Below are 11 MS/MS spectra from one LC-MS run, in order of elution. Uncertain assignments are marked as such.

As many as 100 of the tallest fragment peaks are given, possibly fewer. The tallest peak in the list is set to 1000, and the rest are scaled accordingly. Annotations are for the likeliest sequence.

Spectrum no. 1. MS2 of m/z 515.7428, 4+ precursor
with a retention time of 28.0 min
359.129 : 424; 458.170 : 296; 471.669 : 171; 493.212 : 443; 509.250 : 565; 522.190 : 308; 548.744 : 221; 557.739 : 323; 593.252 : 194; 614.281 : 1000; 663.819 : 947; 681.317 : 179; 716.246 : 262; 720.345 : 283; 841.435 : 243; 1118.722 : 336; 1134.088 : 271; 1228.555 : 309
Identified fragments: 509.250 is y6 | 493.212 is y10++ | 557.739 is y11++ | 614.281 is y12++ | 663.819 is y13++ | 720.345 is y14++ | 522.190 is b4
Proposed sequence: YDQDVIVLESHDHPGGAAH
Confidence: 0.90
Mods: none; Calculated mass: 2058.9395 Da; Observed mass: 2058.942 Da

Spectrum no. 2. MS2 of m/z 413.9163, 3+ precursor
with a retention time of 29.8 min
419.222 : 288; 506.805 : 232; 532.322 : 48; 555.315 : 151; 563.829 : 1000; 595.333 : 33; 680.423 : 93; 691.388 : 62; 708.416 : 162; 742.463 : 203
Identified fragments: 532.322 is y4 | 742.463 is y6 | 506.805 is y8++ | 563.829 is y9++ | 595.333 is b5 | 708.416 is b6 | 555.315 is y9-NH3++ | 691.388 is b6-NH3 | 680.423 is a6
Proposed sequence: INNRPLLPFR
Confidence: 0.99
Mods: none; Calculated mass: 1238.7248 Da; Observed mass: 1238.727 Da

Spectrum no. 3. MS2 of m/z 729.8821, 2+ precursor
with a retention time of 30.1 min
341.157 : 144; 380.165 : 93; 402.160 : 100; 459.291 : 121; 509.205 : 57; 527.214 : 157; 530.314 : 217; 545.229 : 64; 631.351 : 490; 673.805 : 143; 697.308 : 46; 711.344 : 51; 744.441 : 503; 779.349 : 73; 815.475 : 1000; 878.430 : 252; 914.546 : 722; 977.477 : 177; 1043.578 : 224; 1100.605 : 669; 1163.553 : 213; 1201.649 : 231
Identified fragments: 530.314 is y6 | 631.351 is y7 | 744.441 is y8 | 815.475 is y9 | 914.546 is y10 | 1043.578 is y11 | 1100.605 is y12 | 1201.649 is y13 | 545.229 is b6 | 527.214 is b6-H2O | 697.308 is b8-H2O
Proposed sequence: EGATGEVALTAGGGLR
Confidence: 0.99
Mods: none; Calculated mass: 1457.7474 Da; Observed mass: 1457.750 Da

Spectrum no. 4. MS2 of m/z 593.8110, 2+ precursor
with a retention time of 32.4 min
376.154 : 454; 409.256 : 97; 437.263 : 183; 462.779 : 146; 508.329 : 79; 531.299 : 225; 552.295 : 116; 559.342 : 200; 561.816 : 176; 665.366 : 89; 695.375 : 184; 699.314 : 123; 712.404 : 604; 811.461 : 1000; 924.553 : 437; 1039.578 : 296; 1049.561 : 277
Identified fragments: 559.342 is y5 | 712.404 is y6 | 811.461 is y7 | 924.553 is y8 | 462.779 is y8++ | 1039.578 is y9 | 376.154 is b3 | 699.314 is b6 | 695.375 is y6-NH3 | 561.816 is prec-CH4SO++
Proposed sequence: M[Oxidation]DLVH[Oxidation]ALVEK
Confidence: 0.90
Mods: oxidation on M1 and oxidation on H5; Calculated mass: 1185.6064 Da; Observed mass: 1185.607 Da

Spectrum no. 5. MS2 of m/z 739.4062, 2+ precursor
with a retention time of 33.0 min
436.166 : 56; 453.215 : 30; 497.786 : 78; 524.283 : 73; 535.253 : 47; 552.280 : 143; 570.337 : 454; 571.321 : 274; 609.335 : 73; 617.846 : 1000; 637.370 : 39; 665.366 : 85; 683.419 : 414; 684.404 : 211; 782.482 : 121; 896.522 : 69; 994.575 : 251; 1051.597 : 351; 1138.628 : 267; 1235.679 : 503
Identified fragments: 570.337 is y5 | 683.419 is y6 | 782.482 is y7 | 994.575 is y9 | 497.786 is y9++ | 1051.597 is y10 | 1138.628 is y11 | 1235.679 is y12 | 609.335 is y12-H2O++
Proposed sequence: LEPSGPN[Deamidated]VLPLNAR
Confidence: 0.95
Mods: deamidation on N7; Calculated mass: 1476.7936 Da; Observed mass: 1476.798 Da

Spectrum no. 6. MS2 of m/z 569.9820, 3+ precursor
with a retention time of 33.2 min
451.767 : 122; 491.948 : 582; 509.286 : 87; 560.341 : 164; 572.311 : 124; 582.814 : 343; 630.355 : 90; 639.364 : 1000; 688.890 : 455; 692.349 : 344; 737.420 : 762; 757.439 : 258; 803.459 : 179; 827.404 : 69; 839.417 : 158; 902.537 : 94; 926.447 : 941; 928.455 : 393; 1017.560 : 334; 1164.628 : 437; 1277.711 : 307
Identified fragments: 560.341 is y4 | 803.459 is y6 | 902.537 is y7 | 451.767 is y7++ | 1017.560 is y8 | 509.286 is y8++ | 1164.628 is y9 | 582.814 is y9++ | 1277.711 is y10 | 639.364 is y10++ | 688.890 is y11++ | 737.420 is y12++ | 491.948 is y12+++ | 630.355 is y10-H2O++ | 572.311 is internal-PVLFD
Proposed sequence: SFPVLFDVDKVEK[Carbamidomethyl]K
Confidence: 0.55
Close rivals: SFPVLFDVDKVE[Carbamidomethyl]KK 0.10; SFPVLFDVDKVEKK[Carbamidomethyl] 0.05
The peaks do not settle the modification site.
Observed mass: 1706.924 Da

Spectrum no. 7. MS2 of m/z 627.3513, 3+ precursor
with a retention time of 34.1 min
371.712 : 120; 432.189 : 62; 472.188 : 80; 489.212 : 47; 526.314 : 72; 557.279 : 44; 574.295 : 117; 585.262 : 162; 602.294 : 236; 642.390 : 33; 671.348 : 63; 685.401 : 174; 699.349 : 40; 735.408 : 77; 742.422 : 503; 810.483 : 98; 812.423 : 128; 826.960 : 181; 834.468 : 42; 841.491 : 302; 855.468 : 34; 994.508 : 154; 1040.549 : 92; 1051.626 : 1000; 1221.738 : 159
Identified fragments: 685.401 is y5 | 742.422 is y6 | 371.712 is y6++ | 841.491 is y7 | 1051.626 is y9 | 526.314 is y9++ | 1221.738 is y11 | 826.960 is y15++ | 432.189 is internal-PGNY | 489.212 is internal-PGNYG | 602.294 is internal-PGNYGL
Proposed sequence: NIPGNYGLPIVGPIK[Carbamidomethyl]DR
Confidence: 0.35
Observed mass: 1879.032 Da

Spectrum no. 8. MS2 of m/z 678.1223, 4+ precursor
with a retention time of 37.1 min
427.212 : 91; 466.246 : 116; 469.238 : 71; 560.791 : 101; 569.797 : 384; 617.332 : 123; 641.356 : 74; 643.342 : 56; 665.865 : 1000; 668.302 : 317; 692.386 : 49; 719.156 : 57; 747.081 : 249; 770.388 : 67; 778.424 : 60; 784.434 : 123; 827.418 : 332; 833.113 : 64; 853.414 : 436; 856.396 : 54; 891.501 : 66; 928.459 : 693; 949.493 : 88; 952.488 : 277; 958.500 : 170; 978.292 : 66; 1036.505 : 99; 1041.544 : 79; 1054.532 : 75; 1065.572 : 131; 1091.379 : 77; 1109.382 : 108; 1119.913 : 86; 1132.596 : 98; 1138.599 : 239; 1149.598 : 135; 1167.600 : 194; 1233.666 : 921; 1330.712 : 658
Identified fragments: 466.246 is y3 | 668.302 is y5 | 853.414 is y6 | 427.212 is y6++ | 952.488 is y7 | 1065.572 is y8 | 1233.666 is y10 | 617.332 is y10++ | 1330.712 is y11 | 665.865 is y11++ | 958.500 is y16++ | 747.081 is y19+++ | 833.113 is y21+++ | 949.493 is y16-H2O++ | 778.424 is b14-H2O++
Proposed sequence: VIEEPLIHTFSLPPALVK[Carbamidomethyl]SDYQR
Confidence: 0.40
Observed mass: 2708.460 Da

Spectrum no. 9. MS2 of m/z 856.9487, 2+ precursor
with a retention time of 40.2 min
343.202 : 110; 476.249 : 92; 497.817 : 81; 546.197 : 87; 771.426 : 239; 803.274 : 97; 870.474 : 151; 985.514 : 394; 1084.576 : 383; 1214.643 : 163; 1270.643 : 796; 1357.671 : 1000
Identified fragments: 343.202 is y3 | 771.426 is y6 | 870.474 is y7 | 985.514 is y8 | 1084.576 is y9 | 1270.643 is y11 | 1357.671 is y12
Proposed sequence: ELLSGEVDVWEIAPR
Confidence: 0.99
Mods: none; Calculated mass: 1711.8781 Da; Observed mass: 1711.883 Da

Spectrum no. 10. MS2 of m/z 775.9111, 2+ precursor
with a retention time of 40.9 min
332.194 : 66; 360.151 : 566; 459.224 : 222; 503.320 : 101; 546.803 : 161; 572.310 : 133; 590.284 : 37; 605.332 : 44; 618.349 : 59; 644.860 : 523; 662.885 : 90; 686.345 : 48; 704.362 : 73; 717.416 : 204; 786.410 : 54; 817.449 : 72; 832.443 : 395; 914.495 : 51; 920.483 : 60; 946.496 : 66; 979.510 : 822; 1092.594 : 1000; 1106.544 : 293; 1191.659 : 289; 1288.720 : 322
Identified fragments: 503.320 is y4 | 618.349 is y5 | 717.416 is y6 | 832.443 is y7 | 979.510 is y8 | 1092.594 is y9 | 546.803 is y9++ | 1191.659 is y10 | 1288.720 is y11 | 644.860 is y11++ | 360.151 is b3 | 459.224 is b4 | 572.310 is b5
Proposed sequence: [Formyl]-SFPVLFDVDKVEK
Confidence: 0.70
Close rivals: S[Formyl]FPVLFDVDKVEK 0.20
The peaks do not settle the modification site.
Observed mass: 1549.808 Da

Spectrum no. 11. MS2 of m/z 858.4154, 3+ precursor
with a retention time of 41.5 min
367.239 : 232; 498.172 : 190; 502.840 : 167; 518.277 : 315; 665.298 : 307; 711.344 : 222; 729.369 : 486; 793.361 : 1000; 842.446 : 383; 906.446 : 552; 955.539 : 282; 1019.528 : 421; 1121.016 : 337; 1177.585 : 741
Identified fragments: 518.277 is y5 | 665.298 is y6 | 793.361 is y7 | 906.446 is y8 | 1019.528 is y9 | 1177.585 is y11 | 842.446 is y8-CH4SO | 367.239 is b4-H2O
Proposed sequence: LASIATEEYESMASALIQM[Oxidation]GATNR
Confidence: 0.90
Mods: oxidation on M19; Calculated mass: 2572.2149 Da; Observed mass: 2572.224 Da

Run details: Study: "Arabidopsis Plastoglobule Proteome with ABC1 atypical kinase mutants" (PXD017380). The material is from Arabidopsis thaliana. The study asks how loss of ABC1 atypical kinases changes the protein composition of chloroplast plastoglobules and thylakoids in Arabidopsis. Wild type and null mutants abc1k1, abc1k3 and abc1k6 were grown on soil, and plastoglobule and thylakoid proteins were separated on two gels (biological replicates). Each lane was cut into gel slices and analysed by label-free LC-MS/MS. Experimental condition: strain: Col-0; time: 2.5 weeks growth; medium: soil, 16 hour photoperiod. Peptides were generated by digestion with trypsin. Instrument: Q Exactive.